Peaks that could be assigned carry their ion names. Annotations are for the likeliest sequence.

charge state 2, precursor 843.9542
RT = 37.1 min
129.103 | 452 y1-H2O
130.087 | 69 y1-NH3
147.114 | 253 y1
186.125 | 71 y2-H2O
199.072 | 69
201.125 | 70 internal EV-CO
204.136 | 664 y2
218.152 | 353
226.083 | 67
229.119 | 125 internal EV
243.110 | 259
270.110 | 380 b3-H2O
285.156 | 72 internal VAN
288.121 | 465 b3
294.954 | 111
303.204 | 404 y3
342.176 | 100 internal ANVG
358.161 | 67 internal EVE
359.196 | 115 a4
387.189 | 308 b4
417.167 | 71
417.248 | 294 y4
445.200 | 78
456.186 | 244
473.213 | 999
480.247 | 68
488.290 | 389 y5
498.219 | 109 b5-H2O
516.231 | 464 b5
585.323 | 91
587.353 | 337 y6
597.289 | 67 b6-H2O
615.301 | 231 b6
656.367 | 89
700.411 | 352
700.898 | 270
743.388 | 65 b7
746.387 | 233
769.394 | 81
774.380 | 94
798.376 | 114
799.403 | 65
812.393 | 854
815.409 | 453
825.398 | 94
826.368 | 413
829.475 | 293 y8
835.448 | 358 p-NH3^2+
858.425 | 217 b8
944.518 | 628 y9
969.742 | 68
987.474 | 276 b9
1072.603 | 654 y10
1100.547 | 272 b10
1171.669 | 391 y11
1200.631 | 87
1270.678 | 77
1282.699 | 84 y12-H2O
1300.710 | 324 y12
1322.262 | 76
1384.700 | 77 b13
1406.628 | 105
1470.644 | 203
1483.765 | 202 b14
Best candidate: ASEVEVKN[Deamidated]EIVANVGK [99%]
Elemental formula: C72H123N19O27; Calculated mass: 1685.8836 Da; Precursor error: +6.1 ppm; Cleavages seen: 13 of 15; Protein's organism: Homo sapiens

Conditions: The material is from Homo sapiens. Digested with trypsin. Fragmentation technique: HCD.